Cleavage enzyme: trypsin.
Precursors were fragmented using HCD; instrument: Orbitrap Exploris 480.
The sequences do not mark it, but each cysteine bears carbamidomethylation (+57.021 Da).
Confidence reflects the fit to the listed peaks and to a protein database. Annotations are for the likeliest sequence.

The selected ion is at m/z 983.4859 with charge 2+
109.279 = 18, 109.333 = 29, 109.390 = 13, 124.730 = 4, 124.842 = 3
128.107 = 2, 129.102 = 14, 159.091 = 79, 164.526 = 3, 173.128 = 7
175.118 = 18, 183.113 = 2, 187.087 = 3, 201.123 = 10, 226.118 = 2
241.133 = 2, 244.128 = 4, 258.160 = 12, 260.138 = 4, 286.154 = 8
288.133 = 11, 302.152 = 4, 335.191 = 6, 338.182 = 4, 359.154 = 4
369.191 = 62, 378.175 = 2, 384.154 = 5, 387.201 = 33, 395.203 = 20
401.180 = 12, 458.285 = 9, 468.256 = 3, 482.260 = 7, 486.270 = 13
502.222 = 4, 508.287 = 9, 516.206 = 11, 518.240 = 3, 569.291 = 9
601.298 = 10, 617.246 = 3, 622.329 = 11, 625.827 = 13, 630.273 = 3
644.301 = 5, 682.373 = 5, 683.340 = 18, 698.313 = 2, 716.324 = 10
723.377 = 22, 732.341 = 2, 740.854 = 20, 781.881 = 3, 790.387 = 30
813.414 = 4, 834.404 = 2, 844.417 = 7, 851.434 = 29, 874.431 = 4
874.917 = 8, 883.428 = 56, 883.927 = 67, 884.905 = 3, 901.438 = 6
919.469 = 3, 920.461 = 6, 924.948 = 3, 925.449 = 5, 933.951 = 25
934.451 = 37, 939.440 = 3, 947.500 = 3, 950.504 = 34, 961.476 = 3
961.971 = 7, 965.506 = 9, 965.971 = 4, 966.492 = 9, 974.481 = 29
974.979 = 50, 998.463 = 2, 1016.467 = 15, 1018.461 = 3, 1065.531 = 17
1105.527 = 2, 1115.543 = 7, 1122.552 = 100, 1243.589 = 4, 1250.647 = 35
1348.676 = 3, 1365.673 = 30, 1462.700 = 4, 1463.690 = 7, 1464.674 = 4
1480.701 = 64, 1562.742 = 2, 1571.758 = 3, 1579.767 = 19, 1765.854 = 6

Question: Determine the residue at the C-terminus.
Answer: It is arginine (R).

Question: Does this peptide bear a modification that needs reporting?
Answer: Negative.

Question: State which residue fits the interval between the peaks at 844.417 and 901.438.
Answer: It works out to 57.021, which fits glycine (G) (residue mass 57.021).

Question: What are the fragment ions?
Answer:
- 175.118: y1
- 338.182: y2
- 395.203: y3
- 508.287: y4
- 622.329: y5
- 723.377: y6
- 851.434: y7
- 950.504: y8
- 1065.531: y9
- 1122.552: y10
- 1250.647: y11
- 625.827: y11++
- 1365.673: y12
- 683.340: y12++
- 1480.701: y13
- 740.854: y13++
- 1579.767: y14
- 790.387: y14++
- 1765.854: y15
- 883.428: y15++
- 933.951: y16++
- 201.123: b2
- 387.201: b3
- 486.270: b4
- 601.298: b5
- 716.324: b6
- 844.417: b7
- 901.438: b8
- 1016.467: b9
- 1115.543: b10
- 1243.589: b11
- 1571.758: b14
- 378.175: y3-NH3
- 834.404: y7-NH3
- 1105.527: y10-NH3
- 1462.700: y13-H2O
- 732.341: y13-NH3++
- 1562.742: y14-NH3
- 781.881: y14-NH3++
- 874.917: y15-NH3++
- 924.948: y16-H2O++
- 183.113: b2-H2O
- 369.191: b3-H2O
- 468.256: b4-H2O
- 698.313: b6-H2O
- 998.463: b9-H2O
- 173.128: a2
- 974.481: parent-H2O++
- 974.979: parent-NH3++
- 244.128: internal-DK
- 258.160: internal-WV-CO
- 260.138: internal-TW-CO
- 286.154: internal-WV
- 288.133: internal-TW
- 359.154: internal-DDK
- 401.180: internal-WVD
- 516.206: internal-WVDD
- 159.091: imm(W)
- 883.927: y15++ isotope
- 925.449: y16-H2O++ isotope
- 934.451: y16++ isotope

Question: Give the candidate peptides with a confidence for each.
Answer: {"VTWVDDKGDVQTNLGYR": 0.99}

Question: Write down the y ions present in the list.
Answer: y1, y2, y3, y4, y5, y6, y7, y8, y9, y10, y11, y12, y13, y14, y15 and y16.

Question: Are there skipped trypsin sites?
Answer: The count is 1, after K7.